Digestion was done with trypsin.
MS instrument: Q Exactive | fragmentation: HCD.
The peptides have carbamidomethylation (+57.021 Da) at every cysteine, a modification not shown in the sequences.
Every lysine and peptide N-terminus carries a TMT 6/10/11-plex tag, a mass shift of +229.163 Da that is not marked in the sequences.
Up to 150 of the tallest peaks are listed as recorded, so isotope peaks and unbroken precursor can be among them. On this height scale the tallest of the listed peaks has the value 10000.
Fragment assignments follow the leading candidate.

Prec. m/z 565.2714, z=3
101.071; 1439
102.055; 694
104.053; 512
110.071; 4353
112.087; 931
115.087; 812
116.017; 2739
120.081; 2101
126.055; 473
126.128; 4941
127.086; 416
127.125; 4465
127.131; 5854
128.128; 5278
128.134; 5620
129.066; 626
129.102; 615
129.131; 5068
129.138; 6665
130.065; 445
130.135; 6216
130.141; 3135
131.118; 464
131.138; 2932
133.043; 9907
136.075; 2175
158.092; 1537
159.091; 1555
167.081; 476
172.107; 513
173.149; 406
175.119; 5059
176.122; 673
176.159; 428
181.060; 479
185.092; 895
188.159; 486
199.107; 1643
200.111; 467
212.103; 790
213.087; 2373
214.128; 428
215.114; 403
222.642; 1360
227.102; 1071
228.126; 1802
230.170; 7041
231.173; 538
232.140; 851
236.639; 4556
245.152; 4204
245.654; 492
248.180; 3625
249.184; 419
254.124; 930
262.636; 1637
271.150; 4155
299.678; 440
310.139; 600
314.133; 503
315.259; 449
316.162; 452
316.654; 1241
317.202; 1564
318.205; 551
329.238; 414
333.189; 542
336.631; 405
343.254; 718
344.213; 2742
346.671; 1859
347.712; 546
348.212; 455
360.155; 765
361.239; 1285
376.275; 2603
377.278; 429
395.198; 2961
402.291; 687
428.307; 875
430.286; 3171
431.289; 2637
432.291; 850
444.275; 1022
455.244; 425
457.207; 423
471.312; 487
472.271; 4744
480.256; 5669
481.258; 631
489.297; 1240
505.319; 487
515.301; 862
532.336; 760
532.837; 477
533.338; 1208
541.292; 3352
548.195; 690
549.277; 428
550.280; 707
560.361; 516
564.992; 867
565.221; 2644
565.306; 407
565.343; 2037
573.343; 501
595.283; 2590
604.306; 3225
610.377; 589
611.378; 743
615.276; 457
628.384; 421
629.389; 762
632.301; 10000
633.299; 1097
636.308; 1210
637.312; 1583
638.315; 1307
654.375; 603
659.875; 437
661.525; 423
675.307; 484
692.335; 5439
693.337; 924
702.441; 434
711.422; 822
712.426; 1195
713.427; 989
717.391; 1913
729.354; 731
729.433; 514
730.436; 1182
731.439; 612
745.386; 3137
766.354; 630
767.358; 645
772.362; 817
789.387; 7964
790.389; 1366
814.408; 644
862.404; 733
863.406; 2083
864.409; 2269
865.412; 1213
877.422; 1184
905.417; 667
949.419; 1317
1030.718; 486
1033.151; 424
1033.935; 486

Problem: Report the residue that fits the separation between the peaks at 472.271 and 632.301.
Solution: The observed gap, 160.030, agrees with the residue mass of cysteine (C) with carbamidomethylation, 160.031.

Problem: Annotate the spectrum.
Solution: 175.119: y1 +R | 232.140: y2 +G | 333.189: y3 +T | 480.256: y4 +F | 595.283: y5 +D | 692.335: y6 +P | 346.671: y6(2+) | 789.387: y7 +P | 395.198: y7(2+) | 949.419: y8 +C | 344.213: b1 +N | 472.271: b2 +Q | 632.301: b3 +C | 745.386: b4 +L | 905.417: b5 +C | 158.092: y1-NH3 | 214.128: y2-H2O | 215.114: y2-NH3 | 316.162: y3-NH3 | 675.307: y6-NH3 | 772.362: y7-NH3 | 455.244: b2-NH3 | 615.276: b3-NH3 | 444.275: a2 | 604.306: a3 | 717.391: a4 | 877.422: a5 | 310.139: internal PPD | 360.155: internal PDF | 457.207: internal PPDF | 101.071: imm. Q | 112.087: imm. R-NH3 | 120.081: imm. F | 133.043: imm. C(cam) | 230.170: cleaved tag | 126.128: reporter | 127.125: reporter | 127.131: reporter | 128.128: reporter | 128.134: reporter | 129.131: reporter | 129.138: reporter | 130.135: reporter | 130.141: reporter | 131.138: reporter | 176.122: y1 13C | 231.173: cleaved tag 13C | 481.258: y4 13C | 633.299: b3 13C | 693.337: y6 13C | 790.389: y7 13C

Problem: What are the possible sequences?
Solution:
- NQCLCPPDFTGR 99%

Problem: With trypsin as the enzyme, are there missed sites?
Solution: None present.

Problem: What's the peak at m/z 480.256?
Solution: That peak, m/z 480.256, is y4: the last 4 residues (FTGR), charge 1+.

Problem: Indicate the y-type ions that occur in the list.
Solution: y1, y2, y3, y4, y5, y6, y7 and y8.